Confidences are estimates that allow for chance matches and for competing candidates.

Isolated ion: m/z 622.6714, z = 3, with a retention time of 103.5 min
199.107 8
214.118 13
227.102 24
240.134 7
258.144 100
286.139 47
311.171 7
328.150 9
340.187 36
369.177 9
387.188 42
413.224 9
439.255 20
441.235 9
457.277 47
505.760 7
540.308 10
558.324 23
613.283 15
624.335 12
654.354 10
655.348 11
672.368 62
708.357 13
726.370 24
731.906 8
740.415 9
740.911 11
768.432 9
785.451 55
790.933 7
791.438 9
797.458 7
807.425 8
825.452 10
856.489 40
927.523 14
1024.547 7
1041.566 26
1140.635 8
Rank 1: (+57.02)-DLTPEIVNAALNTPAAAK
Certainty: 45%
Close rivals: D(+57.02)LTPEIVNAALNTPAAAK, probability 25%
The site of the modification is ambiguous.
Neutral mass: 1864.992 Da
Peak annotations (first sequence): 199.107 (internal TP) | 214.118 (internal VN) | 227.102 (internal PE) | 240.134 (internal PAA) | 258.144 (a2) | 286.139 (b2) | 311.171 (internal PAAA) | 328.150 (internal TPE) | 340.187 (internal PEI) | 369.177 (b3-H2O) | 387.188 (b3) | 439.255 (internal PEIV) | 441.235 (internal LTPE) | 457.277 (y5) | 558.324 (y6) | 613.283 (b5) | 624.335 (internal PEIVNA) | 654.354 (y7-H2O) | 672.368 (y7) | 708.357 (b6-H2O) | 726.370 (b6) | 731.906 (y15-NH3^2+) | 740.415 (y15^2+) | 740.911 (y15^2+ iso1) | 768.432 (y8-NH3) | 785.451 (y8) | 790.933 (y16^2+) | 791.438 (y16^2+ iso1) | 807.425 (b7-H2O) | 856.489 (y9) | 927.523 (y10) | 1024.547 (y11-NH3) | 1041.566 (y11) | 1140.635 (y12)

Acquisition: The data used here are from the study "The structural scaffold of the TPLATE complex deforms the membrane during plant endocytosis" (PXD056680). This one is from Arabidopsis thaliana. Proteolysis: trypsin.